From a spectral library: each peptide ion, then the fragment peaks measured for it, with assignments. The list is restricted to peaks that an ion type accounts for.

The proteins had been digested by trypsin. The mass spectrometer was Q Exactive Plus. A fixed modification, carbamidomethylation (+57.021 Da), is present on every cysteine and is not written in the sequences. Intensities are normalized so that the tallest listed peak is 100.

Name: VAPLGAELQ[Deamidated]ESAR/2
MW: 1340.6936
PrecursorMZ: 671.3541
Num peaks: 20
143.1179 9 a2
169.0979 3 int. AP
171.1129 10 b2
175.1190 5 y1
183.1493 62 int. PL-28
211.1443 26 int. PL
268.1657 19 b3
333.1881 7 y3
339.2021 9 int. APLG
462.2307 8 y4
468.2480 6 int. PLGAE
586.3029 16 y11(2+)
591.2754 10 y5
704.3572 18 y6
815.3850 2 y7-18
833.3995 17 y7
904.4330 14 y8
961.4595 100 y9
1074.5457 29 y10
1171.6025 18 y11
Assignment confidence: near certain, 98%

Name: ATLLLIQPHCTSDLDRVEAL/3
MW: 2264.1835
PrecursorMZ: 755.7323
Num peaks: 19
173.0916 18 b2
199.1793 83 int. LL-28
227.1747 74 int. LL
235.1193 27 int. PH
242.1478 11 int. IQ
268.1646 100 b3-18
286.1743 19 b3
340.2592 17 int. LLL
371.2614 10 a4
399.2596 13 b4
494.3332 12 b5-18
587.3522 11 y5
708.3315 12 y12(2+)
815.4650 32 y7
933.9618 12 y16(2+)
1017.5043 15 y9
1118.5570 30 y10
1278.5952 69 y11
1512.7137 93 y13
Assignment confidence: near certain, 99%

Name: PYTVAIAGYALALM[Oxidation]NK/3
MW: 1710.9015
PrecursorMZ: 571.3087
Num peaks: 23
129.1020 9 y1-18
136.0755 100 Y immonium
157.1335 25 int. AI-28
185.1284 6 int. AI
233.1279 8 a2
261.1244 11 b2
261.1537 15 y2
344.1586 7 b3-18
344.1948 7 y3-64
408.1898 22 y3
443.2314 5 b4-18
457.2782 5 y4-64
514.2659 7 b5-18
521.2745 19 y4
528.3146 7 y5-64
532.2762 9 b5
592.3087 31 y5
641.3974 9 y6-64
645.3585 9 b6
705.3983 21 y6
712.4390 7 y7-64
773.4180 18 b8
776.4333 16 y7
Assignment confidence: near certain, 99%

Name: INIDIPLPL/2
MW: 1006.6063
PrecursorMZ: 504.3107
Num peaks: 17
70.0656 70 P immonium
86.0967 32 L/I immonium
200.1386 4 a2
201.1223 2 int. ID-28
211.1063 2 b2-17
211.1439 10 y2-18
228.1339 19 b2
229.1171 6 int. ID
229.1539 100 y2
326.1710 3 int. DIP
341.2169 2 b3
342.2018 2 int. IDI
343.1613 10 int. NID
456.2436 18 b4
541.3327 2 a5
569.3262 6 b5
666.3792 6 b6
Assignment confidence: near certain, 99%

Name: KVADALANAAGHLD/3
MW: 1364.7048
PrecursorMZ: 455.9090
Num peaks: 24
110.0714 100 H immonium
141.1022 6 b3-18(2+)
200.1754 6 a2
258.1078 9 int. ADA
266.1241 22 int. AGH
283.1417 18 y6-18(2+)
308.1707 14 int. GHL
337.1606 5 int. AAGH
371.1915 5 int. ADAL
379.2074 13 int. AGHL
384.1868 17 y3
441.2094 28 y4
467.2579 5 b5-18
485.2709 48 b5
494.2348 9 y5-18
512.2438 23 y5
570.3568 10 a6
583.2812 14 y6
598.3555 37 b6
669.3900 14 b7
680.2905 5 y7-17
697.3223 5 y7
751.3322 10 y8-17
783.4325 10 b8
Assignment confidence: near certain, 99%